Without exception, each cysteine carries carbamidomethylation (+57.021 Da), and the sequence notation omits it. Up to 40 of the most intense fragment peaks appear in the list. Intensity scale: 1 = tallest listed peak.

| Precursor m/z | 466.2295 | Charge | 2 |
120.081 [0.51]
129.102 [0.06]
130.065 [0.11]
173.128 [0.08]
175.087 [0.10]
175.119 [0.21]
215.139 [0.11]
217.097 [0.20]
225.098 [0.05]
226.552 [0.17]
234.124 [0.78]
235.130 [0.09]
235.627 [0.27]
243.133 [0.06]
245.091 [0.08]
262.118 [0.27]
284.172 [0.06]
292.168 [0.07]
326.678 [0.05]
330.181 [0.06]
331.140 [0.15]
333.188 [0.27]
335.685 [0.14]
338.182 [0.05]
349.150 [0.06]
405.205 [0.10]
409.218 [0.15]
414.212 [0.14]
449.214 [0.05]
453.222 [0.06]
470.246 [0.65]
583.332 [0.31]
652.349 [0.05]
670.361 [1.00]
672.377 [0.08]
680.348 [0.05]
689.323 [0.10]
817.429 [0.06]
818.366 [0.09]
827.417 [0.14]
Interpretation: IEFEEHK, probability 0.90
PTMs: none; Elemental formula: C42H62N10O14; Calculated monoisotopic mass: 930.4447 Da; Mass error: -0.3 ppm; Explained intensity: 14%; Cleavages seen: 3 of 6; From protein: Multisubunit Na+/H+ antiporter, MnhB subunit (Ferpe_2018, H9UEX2); Protein positions: 106-112; Organism: Fervidobacterium pennivorans
What each peak is:
m/z 284.172: y2
m/z 689.323: y5
m/z 818.366: y6
m/z 243.133: b2
m/z 129.102: y1-H2O
m/z 215.139: a2
m/z 120.081: imm F
Apparently also in the isolation window: NFSIHSAR, 2+, precursor 466.24. Ions: y1 175.119, b2 262.118, y3 333.188, b3 349.150, y4 470.246, y5 583.332, y6 670.361, y7 817.429

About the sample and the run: Species: Fervidobacterium pennivorans DSM 9078. Conditions of this sample: strain: DSM 9078; genome: CP003260. The peptides come from proteins digested with trypsin. Measurements were performed with Orbitrap Exploris 480 as the instrument.